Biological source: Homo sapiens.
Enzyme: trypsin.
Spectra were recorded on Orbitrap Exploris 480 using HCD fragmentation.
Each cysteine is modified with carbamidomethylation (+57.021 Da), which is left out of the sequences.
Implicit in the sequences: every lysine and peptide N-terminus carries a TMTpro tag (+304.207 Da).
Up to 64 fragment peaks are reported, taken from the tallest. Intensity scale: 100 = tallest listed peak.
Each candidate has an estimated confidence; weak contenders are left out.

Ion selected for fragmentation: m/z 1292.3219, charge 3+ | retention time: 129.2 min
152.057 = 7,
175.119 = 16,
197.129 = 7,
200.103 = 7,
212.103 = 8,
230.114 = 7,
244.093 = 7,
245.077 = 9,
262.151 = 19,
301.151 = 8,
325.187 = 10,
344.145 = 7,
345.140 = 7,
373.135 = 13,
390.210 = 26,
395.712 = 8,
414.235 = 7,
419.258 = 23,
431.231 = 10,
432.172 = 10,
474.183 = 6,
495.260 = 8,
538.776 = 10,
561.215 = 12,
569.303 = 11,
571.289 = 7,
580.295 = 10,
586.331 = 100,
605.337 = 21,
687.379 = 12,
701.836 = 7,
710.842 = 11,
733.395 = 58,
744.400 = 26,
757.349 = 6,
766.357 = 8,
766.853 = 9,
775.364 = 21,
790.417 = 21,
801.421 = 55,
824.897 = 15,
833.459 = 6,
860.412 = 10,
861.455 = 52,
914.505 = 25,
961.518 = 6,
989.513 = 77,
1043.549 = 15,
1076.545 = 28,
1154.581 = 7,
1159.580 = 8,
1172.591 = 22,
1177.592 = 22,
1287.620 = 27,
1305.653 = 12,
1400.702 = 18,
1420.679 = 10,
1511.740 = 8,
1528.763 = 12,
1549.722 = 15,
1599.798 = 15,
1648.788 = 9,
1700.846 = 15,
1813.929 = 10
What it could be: {"NWQGAQSTQDEVAASAILTAQLDEELGGTPVQSR": 0.99}
Modifications: only the fixed ones
Mass error: +3.4 ppm
Share of listed intensity explained: 85%
Bonds covered: 28 of 33
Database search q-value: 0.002
Source protein: Gelsolin (GSN, P06396)
Position in protein: 492-525
Fragment assignments: 175.119 y1, 262.151 y2, 390.210 y3, 586.331 y5, 687.379 y6, 744.400 y7, 801.421 y8, 914.505 y9, 1043.549 y10, 1172.591 y11, 1287.620 y12, 1400.702 y13, 1528.763 y14, 1599.798 y15, 1700.846 y16, 1813.929 y17, 419.258 b1, 605.337 b2, 733.395 b3, 790.417 b4, 861.455 b5, 989.513 b6, 1076.545 b7, 1177.592 b8, 1305.653 b9, 1420.679 b10, 1549.722 b11, 1648.788 b12, 569.303 y5-NH3, 1154.581 y11-H2O, 1511.740 y14-NH3, 1159.580 b8-H2O, 833.459 a5, 961.518 a6, 197.129 internal-PV, 200.103 internal-AQ, 212.103 internal-TQ-H2O, 230.114 internal-TQ, 244.093 internal-QD, 245.077 internal-DE, 301.151 internal-TAQ, 325.187 internal-PVQ, 344.145 internal-DEV, 345.140 internal-TQD, 373.135 internal-QDE, 414.235 internal-LTAQ, 432.172 internal-STQD, 474.183 internal-TQDE